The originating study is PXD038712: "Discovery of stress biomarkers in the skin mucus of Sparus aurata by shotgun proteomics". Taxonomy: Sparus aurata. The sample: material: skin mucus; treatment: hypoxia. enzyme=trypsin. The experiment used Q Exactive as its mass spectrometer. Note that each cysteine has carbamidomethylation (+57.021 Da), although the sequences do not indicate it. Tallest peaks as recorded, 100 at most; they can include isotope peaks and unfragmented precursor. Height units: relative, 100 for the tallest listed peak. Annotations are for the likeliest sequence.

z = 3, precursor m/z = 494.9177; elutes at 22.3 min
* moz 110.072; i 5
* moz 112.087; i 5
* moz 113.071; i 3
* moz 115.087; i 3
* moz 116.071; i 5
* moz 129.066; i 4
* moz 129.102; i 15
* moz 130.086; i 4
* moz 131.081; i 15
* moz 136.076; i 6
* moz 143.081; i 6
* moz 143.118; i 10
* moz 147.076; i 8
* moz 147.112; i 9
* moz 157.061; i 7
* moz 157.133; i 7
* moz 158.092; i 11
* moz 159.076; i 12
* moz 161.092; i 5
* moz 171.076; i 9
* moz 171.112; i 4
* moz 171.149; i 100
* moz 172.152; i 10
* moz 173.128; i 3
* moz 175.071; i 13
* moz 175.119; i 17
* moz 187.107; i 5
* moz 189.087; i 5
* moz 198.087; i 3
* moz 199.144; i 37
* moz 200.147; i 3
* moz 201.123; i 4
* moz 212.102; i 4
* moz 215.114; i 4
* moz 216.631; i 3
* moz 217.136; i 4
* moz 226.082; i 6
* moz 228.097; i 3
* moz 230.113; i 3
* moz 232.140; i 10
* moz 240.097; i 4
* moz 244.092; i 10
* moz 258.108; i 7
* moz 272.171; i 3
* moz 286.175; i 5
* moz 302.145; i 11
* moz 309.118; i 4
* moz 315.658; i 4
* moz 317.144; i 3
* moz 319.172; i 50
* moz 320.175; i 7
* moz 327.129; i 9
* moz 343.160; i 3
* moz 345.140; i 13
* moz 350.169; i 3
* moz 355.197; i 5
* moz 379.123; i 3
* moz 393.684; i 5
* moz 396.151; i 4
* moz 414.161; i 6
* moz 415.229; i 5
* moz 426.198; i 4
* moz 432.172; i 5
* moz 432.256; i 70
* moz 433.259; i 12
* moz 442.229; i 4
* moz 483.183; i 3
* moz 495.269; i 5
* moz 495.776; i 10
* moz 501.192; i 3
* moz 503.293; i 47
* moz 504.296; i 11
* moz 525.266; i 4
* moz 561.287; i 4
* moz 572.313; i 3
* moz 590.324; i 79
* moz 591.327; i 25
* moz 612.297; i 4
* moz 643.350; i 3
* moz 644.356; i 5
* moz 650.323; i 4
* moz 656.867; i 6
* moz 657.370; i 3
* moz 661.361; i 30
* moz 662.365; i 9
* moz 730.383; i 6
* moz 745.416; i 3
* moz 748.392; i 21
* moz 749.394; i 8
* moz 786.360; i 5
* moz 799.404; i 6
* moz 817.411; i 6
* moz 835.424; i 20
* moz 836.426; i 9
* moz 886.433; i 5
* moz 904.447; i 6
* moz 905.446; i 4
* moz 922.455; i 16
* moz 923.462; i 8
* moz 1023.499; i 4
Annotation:
- y1 +R, 175.119
- y2 +G, 232.140
- y3 +S, 319.172
- y4 +I, 432.256
- y4 2+, 216.631
- y5 +A, 503.293
- y6 +S, 590.324
- y7 +A, 661.361
- y8 +S, 748.392
- y9 +S, 835.424
- y10 +S, 922.455
- y11 +T, 1023.499
- b2 +VV, 199.144
- b3 +S, 286.175
- b6 +SST, 561.287
- y1-NH3, 158.092
- y2-NH3, 215.114
- y3-NH3, 302.145
- y4-NH3, 415.229
- y6-H2O, 572.313
- y7-H2O, 643.350
- y8-H2O, 730.383
- y9-H2O, 817.411
- y10-H2O, 904.447
- b4-H2O, 355.197
- b5-H2O, 442.229
- a2, 171.149
- SA-CO internal, 131.081
- SS-CO internal, 147.076
- SS-H2O internal, 157.061
- SA internal, 159.076
- ST-CO internal, 161.092
- ST-H2O internal, 171.076
- IS-CO internal, 173.128
- SS internal, 175.071
- VS internal, 187.107
- ST internal, 189.087
- IS internal, 201.123
- ASA-H2O internal, 212.102
- ASA internal, 230.113
- SASA internal, 317.144
- R-NH3 immonium, 112.087
- a2 isotope, 172.152
- b2 isotope, 200.147
- y3 isotope, 320.175
- y4 isotope, 433.259
- y5 isotope, 504.296
- y6 isotope, 591.327
- y7 isotope, 662.365
- y8 isotope, 749.394
- y9 isotope, 836.426
- y10-H2O isotope, 905.446
- y10 isotope, 923.462
Top candidate: VVSSSTSSSASAISGR
Probability: 0.99
PTMs: none
Elemental formula: C58H103N19O26
Calculated mass: 1481.7322 Da
Intensity explained: 76%
Cleavages seen: 13 of 15
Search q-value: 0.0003
Measured neutral mass: 1481.731 Da
Stretches of unproven order: none